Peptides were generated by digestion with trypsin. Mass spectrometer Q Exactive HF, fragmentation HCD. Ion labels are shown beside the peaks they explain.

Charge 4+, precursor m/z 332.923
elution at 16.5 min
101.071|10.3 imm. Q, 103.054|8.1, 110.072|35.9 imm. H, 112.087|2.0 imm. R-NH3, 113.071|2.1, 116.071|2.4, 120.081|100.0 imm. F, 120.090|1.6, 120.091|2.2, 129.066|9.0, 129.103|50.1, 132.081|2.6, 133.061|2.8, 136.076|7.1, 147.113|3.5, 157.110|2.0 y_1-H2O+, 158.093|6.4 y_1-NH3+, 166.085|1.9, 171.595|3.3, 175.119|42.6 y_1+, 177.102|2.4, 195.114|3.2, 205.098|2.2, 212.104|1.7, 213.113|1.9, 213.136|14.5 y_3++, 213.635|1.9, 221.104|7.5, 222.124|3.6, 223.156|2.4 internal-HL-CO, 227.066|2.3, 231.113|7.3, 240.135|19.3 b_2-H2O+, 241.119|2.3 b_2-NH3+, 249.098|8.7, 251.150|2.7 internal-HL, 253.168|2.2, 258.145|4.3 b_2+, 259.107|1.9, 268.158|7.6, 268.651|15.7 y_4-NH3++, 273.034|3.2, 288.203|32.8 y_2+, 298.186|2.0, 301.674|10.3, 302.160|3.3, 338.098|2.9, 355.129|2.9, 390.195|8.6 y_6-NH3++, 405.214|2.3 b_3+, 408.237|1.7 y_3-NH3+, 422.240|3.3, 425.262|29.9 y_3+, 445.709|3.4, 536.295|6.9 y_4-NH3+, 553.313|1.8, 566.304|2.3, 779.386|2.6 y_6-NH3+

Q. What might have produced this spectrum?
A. KEFQQDQHLR
How sure: 99%

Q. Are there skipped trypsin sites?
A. Number missed: 1, directly after K1.